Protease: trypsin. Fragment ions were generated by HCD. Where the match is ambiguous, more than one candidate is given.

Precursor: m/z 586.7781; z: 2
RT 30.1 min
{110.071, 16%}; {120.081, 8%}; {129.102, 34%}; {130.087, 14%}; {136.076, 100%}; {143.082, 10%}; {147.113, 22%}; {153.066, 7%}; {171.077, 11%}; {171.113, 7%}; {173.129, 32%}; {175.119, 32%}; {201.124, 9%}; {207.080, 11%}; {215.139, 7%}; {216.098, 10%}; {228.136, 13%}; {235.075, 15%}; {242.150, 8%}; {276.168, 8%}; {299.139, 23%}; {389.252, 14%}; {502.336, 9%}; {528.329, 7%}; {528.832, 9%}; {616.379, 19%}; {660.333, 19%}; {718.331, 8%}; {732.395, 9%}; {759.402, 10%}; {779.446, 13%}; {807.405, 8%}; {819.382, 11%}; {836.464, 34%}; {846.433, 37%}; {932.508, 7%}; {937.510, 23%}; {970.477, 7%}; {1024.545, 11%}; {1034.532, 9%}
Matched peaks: 175.119 (y1 +R), 660.333 (y6), 759.402 (y7 +V), 846.433 (y8 +S), 299.139 (a2), 136.076 (imm. Y)
Call: YYSVGEEIGR
Confidence: 90%
PTMs: none | Chemical formula: C52H77N13O18 | Share of listed intensity explained: 33% | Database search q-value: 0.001